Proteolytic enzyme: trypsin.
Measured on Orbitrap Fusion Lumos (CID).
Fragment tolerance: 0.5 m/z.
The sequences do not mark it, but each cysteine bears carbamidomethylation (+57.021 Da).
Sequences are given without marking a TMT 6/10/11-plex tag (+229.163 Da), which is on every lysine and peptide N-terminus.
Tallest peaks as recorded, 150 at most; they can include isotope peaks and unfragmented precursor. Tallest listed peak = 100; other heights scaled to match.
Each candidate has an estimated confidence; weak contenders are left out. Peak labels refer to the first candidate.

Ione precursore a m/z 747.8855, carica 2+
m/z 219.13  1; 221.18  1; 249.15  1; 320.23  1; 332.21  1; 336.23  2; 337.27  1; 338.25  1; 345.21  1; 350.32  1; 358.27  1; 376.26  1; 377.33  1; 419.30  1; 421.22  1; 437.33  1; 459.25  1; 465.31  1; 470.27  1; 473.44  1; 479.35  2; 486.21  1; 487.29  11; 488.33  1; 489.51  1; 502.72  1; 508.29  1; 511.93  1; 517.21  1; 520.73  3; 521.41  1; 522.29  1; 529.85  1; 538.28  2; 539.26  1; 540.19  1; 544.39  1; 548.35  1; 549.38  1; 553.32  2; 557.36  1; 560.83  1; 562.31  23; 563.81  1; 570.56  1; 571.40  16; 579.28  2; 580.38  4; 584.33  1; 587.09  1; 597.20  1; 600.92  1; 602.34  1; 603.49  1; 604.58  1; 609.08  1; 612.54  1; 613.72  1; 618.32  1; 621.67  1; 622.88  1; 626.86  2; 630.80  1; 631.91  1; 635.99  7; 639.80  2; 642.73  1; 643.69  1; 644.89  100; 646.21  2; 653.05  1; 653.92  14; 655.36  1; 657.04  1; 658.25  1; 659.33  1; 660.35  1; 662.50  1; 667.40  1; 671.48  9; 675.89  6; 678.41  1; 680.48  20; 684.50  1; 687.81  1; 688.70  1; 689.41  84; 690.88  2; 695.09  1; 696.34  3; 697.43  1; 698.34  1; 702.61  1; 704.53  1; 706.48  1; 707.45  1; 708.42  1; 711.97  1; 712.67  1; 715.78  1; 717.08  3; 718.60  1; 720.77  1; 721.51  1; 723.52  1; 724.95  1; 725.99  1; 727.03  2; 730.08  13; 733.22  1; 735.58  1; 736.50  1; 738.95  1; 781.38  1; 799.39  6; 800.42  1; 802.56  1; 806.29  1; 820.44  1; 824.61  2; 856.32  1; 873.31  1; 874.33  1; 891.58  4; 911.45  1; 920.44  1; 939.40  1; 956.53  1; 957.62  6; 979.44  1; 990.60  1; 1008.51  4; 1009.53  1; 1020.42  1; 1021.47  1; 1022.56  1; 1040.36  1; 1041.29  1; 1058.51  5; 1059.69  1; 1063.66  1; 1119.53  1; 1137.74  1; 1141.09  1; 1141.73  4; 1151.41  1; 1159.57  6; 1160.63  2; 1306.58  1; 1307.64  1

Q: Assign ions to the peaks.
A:
y3 +FAV: 336.23
y7: 696.34
y10 +PSQ: 1008.51
b2 +QE: 487.29
b4 +PS: 671.48
b5 +Q: 799.39
b7 +GT: 957.62
b8 +T: 1058.51
b9 +T: 1159.57
b2+i: 488.33
y7+i: 697.43
b5+i: 800.42
y10+i: 1009.53
b8+i: 1059.69
b9+i: 1160.63

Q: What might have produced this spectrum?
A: QEPSQGTTTFAV (confident, 99%)

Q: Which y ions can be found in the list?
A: y3, y7 and y10.